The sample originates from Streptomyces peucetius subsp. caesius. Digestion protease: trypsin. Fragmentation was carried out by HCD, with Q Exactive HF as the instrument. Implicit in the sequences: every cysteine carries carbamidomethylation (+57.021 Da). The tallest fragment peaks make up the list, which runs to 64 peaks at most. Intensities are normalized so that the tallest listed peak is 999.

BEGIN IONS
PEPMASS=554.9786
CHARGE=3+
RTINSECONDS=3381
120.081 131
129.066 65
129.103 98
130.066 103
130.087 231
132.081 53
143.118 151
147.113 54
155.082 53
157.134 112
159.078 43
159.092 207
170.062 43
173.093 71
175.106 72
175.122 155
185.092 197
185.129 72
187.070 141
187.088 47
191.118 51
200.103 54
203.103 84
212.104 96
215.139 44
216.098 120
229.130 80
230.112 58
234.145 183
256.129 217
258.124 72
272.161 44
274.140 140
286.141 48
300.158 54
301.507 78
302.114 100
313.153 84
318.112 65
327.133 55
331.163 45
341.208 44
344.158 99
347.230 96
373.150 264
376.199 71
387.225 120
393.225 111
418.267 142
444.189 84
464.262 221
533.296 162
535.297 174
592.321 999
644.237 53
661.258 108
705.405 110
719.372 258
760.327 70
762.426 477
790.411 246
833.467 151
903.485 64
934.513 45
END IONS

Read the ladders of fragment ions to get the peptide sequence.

The neutral mass of the precursor (m/z 554.9786, 3+) is 1661.914 Da.

The y ladder begins at 19.018 (water plus a proton) and is read from the C-terminus:
y(n) 393.225: +374.207 = a stretch of undetermined residues
y(n) 464.262: +71.037 = A
y(n) 535.297: +71.035 = A
y(n) 592.321: +57.024 = G
y(n) 705.405: +113.084 = L/I
y(n) 762.426: +57.021 = G
y(n) 833.467: +71.041 = A
y(n) 934.513: +101.046 = T
Last y -> MH+ (whole peptide): 728.41 = a stretch of undetermined residues

b series (read from the N-terminus; start 1.007, a proton):
b2 203.103: +202.096 = possibly A + M, or T + T
b3 274.140: +71.037 = A
b4 387.225: +113.085 = L/I

Joining the ladders at b 387.225 and y 934.513: 342.19 = possibly R + W

Sequence with mass gaps: <gap 202.096>AL<gap 342.19>TAGLGAA<gap 374.207>. L is written for L/I.

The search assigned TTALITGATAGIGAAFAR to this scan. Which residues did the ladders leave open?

202.096: TT, 202.095 by calculation
342.19: ITGA, 342.190 by calculation
374.207: FAR, 374.207 by calculation
The whole peptide comes to 1661.910 Da, against 1661.914 measured.

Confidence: 0.99
Fragment matches: 393.225: y3 | 464.262: y4 | 535.297: y5 | 592.321: y6 | 705.405: y7 | 762.426: y8 | 833.467: y9 | 934.513: y10 | 203.103: b2 | 274.140: b3 | 387.225: b4 | 229.130: y2-NH3 | 376.199: y3-NH3 | 185.092: b2-H2O | 256.129: b3-H2O | 175.106: a2 | 129.066: GA internal | 155.082: TA-H2O internal | 157.134: AL-CO internal | 159.078: TG internal | 173.093: TA internal | 185.129: AL internal | 200.103: GAA internal | 212.104: TGA-H2O internal | 215.139: IT internal | 230.112: TGA internal | 272.161: ITG internal | 331.163: TGAT internal | 120.081: immonium F